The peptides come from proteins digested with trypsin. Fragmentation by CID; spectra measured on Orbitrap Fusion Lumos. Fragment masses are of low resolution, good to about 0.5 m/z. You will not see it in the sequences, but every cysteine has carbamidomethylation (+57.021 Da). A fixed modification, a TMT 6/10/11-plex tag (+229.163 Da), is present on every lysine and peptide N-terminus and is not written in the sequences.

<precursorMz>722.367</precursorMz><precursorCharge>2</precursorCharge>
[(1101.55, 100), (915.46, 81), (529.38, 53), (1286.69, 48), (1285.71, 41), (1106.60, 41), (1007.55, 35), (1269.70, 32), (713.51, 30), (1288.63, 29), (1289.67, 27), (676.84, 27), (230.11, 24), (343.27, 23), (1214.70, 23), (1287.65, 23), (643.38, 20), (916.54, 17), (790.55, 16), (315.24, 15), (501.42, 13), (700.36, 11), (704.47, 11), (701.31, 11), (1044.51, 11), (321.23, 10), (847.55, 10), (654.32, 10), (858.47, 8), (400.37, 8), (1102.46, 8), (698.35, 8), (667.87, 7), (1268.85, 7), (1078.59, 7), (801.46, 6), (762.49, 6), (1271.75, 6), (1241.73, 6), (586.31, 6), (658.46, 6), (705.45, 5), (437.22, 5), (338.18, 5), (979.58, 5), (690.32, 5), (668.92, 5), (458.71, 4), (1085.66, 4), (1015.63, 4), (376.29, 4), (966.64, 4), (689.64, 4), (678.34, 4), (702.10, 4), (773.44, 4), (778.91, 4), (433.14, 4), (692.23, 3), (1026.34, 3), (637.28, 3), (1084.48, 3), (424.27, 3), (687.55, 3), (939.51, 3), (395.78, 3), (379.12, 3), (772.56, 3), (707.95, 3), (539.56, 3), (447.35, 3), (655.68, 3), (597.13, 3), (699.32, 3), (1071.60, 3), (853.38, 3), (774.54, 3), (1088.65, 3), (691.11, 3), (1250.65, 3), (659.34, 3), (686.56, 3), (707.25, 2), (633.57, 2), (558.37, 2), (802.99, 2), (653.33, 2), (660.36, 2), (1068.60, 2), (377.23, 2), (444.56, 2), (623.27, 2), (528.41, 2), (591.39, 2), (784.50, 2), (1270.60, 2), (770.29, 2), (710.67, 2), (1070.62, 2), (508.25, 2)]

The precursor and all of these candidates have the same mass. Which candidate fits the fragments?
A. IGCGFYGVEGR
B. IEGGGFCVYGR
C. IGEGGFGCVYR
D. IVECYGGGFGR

Choose C, IGEGGFGCVYR. For the b and y ions, the match counts are 5 for A, 11 for B, 19 for C and 7 for D.

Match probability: 0.99
Interpreted peaks:
a1	315.24
y2-NH3	321.23
y2	338.18
b1	343.27
b2	400.37
y3	437.22
a3	501.42
b3	529.38
a4	558.37
b4	586.31
b5	643.38
y5	654.32
precursor-H2O 2+	713.51
a6	762.49
b6-H2O	772.56
b6	790.55
y6	801.46
b7	847.55
y7	858.47
y8	915.46
y8 isotope	916.54
a8	979.58
b8	1007.55
y9	1044.51
a9	1078.59
y10-NH3	1084.48
b9-H2O	1088.65
y10	1101.55
y10 isotope	1102.46
b9	1106.60
b10	1269.70
b10 isotope	1270.60